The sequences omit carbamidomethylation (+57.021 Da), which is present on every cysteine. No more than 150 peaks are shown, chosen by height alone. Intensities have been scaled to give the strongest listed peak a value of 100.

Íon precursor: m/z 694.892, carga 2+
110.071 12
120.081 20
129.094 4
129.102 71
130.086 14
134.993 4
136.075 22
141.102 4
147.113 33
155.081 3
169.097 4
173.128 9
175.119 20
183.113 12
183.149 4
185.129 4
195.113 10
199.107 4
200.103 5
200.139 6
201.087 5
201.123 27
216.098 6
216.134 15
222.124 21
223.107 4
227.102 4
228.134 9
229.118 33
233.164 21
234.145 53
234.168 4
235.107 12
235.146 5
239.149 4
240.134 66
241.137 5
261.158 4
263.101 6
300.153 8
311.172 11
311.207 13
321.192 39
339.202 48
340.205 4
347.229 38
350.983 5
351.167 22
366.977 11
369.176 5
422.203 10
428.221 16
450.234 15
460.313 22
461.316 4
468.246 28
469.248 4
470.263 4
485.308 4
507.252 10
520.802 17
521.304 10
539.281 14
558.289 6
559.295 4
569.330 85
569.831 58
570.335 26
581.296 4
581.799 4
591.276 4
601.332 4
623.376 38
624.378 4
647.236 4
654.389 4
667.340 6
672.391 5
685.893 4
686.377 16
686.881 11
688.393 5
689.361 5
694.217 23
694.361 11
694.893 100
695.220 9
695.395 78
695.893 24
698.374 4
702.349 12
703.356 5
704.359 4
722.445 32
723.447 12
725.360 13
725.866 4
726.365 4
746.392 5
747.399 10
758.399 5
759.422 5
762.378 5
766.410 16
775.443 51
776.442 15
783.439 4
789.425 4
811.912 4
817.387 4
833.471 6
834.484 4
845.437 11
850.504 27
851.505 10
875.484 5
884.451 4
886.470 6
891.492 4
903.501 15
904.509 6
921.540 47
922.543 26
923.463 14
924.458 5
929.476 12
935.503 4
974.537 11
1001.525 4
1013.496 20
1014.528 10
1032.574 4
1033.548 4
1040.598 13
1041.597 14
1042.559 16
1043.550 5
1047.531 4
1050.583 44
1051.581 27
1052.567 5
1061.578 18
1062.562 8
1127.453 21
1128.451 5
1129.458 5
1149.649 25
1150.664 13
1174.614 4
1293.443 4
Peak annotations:
- 129.102: y1-H2O
- 130.086: y1-NH3
- 136.075: Y immonium
- 147.113: y1
- 173.128: internal LS-CO
- 183.113: internal LS-H2O
- 200.103: internal AQ
- 200.139: internal QV-CO
- 201.087: internal EA
- 201.123: internal LS
- 216.134: y2-H2O
- 222.124: b2-H2O
- 223.107: b2-NH3
- 228.134: internal QV
- 229.118: internal VE
- 234.145: y2
- 235.146: y2+i
- 240.134: b2
- 241.137: b2+i
- 300.153: internal VEA
- 311.207: a3
- 321.192: b3-H2O
- 339.202: b3
- 340.205: b3+i
- 347.229: y3
- 450.234: b4-H2O
- 460.313: y4
- 461.316: y4+i
- 468.246: b4
- 469.248: b4+i
- 539.281: b5
- 623.376: y5
- 624.378: y5+i
- 667.340: b6
- 685.893: precursor-H2O²⁺
- 686.377: precursor-NH3²⁺
- 686.881: precursor-NH3²⁺+i
- 694.893: precursor²⁺
- 695.395: precursor²⁺+i
- 695.893: precursor²⁺+2i
- 722.445: y6
- 723.447: y6+i
- 766.410: b7
- 833.471: y7-NH3
- 850.504: y7
- 851.505: y7+i
- 921.540: y8
- 922.543: y8+i
- 929.476: b8
- 1032.574: y9-H2O
- 1033.548: y9-NH3
- 1042.559: b9
- 1050.583: y9
- 1051.581: y9+i
- 1149.649: y10
Candidate sequences: {"[Gln->pyro-Glu]-QKVEAQVYILSK": "99%"}
Formula: C64H105N15O19 | Share of listed intensity explained: 57% | Cleavages seen: 10 of 11 | Protein: Elongation factor Tu, mitochondrial (TUFM, P49411) | Organism: Homo sapiens | Observed mass: 1387.769 Da | Order not fixed by the main ion series: Q1-K2

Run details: Sample species: Homo sapiens. The method of fragmentation was HCD.